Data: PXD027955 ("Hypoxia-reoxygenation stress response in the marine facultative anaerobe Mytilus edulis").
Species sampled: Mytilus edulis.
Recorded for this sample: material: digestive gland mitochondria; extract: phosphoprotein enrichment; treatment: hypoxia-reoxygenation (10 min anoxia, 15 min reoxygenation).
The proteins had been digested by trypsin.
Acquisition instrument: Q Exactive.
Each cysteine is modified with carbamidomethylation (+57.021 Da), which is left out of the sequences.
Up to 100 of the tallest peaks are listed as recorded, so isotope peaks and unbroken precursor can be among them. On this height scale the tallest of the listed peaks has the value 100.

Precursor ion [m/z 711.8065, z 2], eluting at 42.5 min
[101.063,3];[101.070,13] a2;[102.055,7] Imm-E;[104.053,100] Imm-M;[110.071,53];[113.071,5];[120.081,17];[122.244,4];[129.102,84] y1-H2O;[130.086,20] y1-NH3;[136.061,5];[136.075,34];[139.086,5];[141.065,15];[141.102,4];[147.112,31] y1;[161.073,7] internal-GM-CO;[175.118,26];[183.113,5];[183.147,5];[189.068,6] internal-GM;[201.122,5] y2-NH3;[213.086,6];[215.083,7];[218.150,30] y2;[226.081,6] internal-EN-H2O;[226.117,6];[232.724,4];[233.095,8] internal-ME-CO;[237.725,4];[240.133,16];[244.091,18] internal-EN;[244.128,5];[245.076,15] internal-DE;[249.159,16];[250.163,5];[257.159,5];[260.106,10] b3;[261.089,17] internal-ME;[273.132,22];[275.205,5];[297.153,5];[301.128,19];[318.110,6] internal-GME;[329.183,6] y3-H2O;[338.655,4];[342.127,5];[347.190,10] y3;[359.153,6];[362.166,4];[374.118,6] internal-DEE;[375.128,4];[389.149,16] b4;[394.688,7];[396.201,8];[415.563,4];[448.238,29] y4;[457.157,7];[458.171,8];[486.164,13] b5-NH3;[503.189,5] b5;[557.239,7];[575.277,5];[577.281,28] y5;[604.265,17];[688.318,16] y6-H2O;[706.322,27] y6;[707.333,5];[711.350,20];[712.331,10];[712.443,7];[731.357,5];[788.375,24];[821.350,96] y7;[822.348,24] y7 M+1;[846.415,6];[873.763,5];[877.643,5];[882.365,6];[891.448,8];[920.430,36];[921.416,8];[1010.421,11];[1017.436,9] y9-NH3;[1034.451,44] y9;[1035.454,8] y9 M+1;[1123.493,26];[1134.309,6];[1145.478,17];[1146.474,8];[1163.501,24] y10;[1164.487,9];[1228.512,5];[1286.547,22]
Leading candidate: AGMENVDEETEAK - 99%
Molecular formula: C56H91N15O26S; Monoisotopic mass: 1421.5980 Da; Precursor error: +0.3 ppm; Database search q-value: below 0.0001; Protein's organism: Mytilus edulis; Precursor neutral mass: 1421.598 Da; Order not fixed by the main ion series: A1-M3